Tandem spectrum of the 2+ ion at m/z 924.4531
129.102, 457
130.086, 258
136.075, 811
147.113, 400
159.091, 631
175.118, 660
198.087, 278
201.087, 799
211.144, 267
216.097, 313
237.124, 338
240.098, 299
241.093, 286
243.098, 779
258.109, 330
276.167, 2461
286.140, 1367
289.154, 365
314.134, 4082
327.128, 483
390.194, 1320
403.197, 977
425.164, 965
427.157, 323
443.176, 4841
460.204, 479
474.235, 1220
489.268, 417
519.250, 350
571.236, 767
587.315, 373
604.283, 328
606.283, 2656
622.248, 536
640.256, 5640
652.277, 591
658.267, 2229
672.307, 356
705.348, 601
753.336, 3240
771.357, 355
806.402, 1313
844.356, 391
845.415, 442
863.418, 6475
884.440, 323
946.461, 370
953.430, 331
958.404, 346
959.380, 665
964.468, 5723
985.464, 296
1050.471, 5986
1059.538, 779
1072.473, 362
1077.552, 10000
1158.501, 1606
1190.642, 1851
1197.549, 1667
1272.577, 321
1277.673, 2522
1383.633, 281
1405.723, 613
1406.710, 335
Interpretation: (+27.99)-VDAEQSILTGTVSQDTR (90%)
PTMs: formylation on the N-terminus
Molecular formula: C75H126N22O32
Calculated mass: 1846.8909 Da
Precursor mass error: +0.4 ppm
Matched intensity: 73%
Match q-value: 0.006
Protein match: Hypothetical lipoprotein (Fjoh_4268, A5FBZ6)
Species: Flavobacterium johnsoniae
Neutral mass: 1846.892 Da
Ions assigned: y1 = 175.118, y2 = 276.167, y4 = 519.250, y5 = 606.283, y6 = 705.348, y7 = 806.402, y8 = 863.418, y9 = 964.468, y10 = 1077.552, y11 = 1190.642, y12 = 1277.673, y13 = 1405.723, b2 = 243.098, b3 = 314.134, b4 = 443.176, b5 = 571.236, b6 = 658.267, b7 = 771.357, b8 = 884.440, y8-H2O = 845.415, y9-H2O = 946.461, y10-H2O = 1059.538, y11-NH3++ = 587.315, b4-H2O = 425.164, b6-H2O = 640.256, b7-H2O = 753.336, a3 = 286.140, internal QS-H2O = 198.087, internal AE = 201.087, internal QS = 216.097, internal EQ-H2O = 240.098, internal EQ = 258.109

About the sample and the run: The sample derives from Flavobacterium johnsoniae. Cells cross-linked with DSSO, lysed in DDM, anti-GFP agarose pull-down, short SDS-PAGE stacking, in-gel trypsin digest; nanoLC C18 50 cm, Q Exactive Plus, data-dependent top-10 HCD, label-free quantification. Sample details: strain: CJ1827 (streptomycin-resistant derivative of ATCC 17061); material: cell lysate; medium: Casitone Yeast Extract (CYE); extract: anti-GFP co-immunoprecipitation after DSSO cross-linking. The digest was prepared with trypsin. Note that the instrument was Q Exactive Plus. The peak lists were processed by MaxQuant, which moves fragments of known charge to their 1+ m/z.